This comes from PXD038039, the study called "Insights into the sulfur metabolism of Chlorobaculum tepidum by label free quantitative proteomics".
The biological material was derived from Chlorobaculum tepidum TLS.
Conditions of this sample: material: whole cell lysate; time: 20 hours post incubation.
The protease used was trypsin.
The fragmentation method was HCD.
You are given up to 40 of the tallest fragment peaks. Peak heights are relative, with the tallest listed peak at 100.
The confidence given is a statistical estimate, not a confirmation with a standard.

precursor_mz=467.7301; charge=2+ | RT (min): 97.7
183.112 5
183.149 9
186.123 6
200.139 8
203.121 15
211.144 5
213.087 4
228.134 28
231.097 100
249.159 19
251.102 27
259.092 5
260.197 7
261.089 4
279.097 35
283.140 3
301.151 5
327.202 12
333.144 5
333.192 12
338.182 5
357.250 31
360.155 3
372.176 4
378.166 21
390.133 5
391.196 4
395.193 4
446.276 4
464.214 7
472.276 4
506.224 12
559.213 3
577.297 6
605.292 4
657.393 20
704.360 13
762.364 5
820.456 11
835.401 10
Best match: DYVQVVPD - 99%
Mods: none
Calculated monoisotopic mass: 933.4444 Da
Explained intensity: 58%
Bond coverage: 5 of 7
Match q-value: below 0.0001
Protein: Adenylylsulfate reductase, alpha subunit (apsA, Q8KE27)
Location: 651-658
Observed mass: 933.446 Da
Residues whose order the peaks leave open: D1-Y2, P7-D8
Peak annotations: 231.097 y2, 279.097 b2, 228.134 internal-VQ, 251.102 a2, 378.166 b3, 704.360 b6, 327.202 internal-VQV, 506.224 b4, 200.139 internal-VQ-CO, 577.297 a5, 605.292 b5, 391.196 internal-YVQ, 261.089 b2-H2O, 213.087 y2-H2O, 360.155 b3-H2O